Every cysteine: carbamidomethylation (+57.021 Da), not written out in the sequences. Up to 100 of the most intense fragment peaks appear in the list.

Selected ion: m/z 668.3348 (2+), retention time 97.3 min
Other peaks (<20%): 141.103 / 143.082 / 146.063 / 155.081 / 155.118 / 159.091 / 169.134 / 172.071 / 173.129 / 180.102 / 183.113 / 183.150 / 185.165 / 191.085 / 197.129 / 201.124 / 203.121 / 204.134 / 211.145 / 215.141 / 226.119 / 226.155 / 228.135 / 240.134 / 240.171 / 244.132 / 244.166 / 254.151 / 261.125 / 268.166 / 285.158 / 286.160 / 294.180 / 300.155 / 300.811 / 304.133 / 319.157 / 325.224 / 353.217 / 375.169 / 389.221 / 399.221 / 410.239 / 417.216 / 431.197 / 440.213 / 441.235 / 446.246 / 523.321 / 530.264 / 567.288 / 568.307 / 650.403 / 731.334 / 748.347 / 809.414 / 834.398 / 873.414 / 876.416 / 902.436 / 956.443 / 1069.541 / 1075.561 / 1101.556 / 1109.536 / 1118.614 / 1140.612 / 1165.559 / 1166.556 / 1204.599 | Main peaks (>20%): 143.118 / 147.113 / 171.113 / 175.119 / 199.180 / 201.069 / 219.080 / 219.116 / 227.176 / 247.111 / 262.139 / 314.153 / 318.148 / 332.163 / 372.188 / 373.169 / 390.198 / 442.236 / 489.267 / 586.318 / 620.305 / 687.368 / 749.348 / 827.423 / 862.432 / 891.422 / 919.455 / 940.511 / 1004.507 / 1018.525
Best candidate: GLM[+15.9949]VGIEMVQDK
Estimated confidence: almost certain
Mass error: -1.8 ppm | Cleavages seen: 10 of 11 | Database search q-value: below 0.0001 | Species: Rattus norvegicus | Order taken from the database: G1-L2
Fragment matches: y1 147.113 | y2 262.139 | y3 390.198 | y4 489.267 | y5 620.305 | y6 749.348 | y7 862.432 | y8 919.455 | y9 1018.525 | y10 1165.559 | b2 171.113 | b3 318.148 | b4 417.216 | y2-18 244.132 | y3-18 372.188 | y3-17 373.169 | y6-18 731.334 | y8-17 902.436 | y10-64 1101.556 | b3-64 254.151 | b4-64 353.217 | b5-64 410.239 | b6-64 523.321 | a2 143.118 | a4 389.221 | internal GIE 300.155 | internal M[+15.9949]VG 304.133 | internal VGIE 399.221 | internal GIEM 431.197 | y10+i 1166.556
Probable co-eluting peptide: GPILM[+15.9949]ELQTYR (2+, m/z 668.85): b2 155.081 | y1 175.119 | b3 268.166 | y4 567.288 | y6 809.414 | y7 956.443 | y8 1069.541

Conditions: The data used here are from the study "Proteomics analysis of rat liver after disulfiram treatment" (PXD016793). The sample material stems from Rattus norvegicus. Sample details: strain: Sprague-Dawley; material: liver; treatment: disulfiram; dose: 100 mg/kg body weight; medium: standard diet; time: 12 weeks. The sample was digested using trypsin. The mass spectrometer used was Q Exactive, with HCD as the fragmentation method.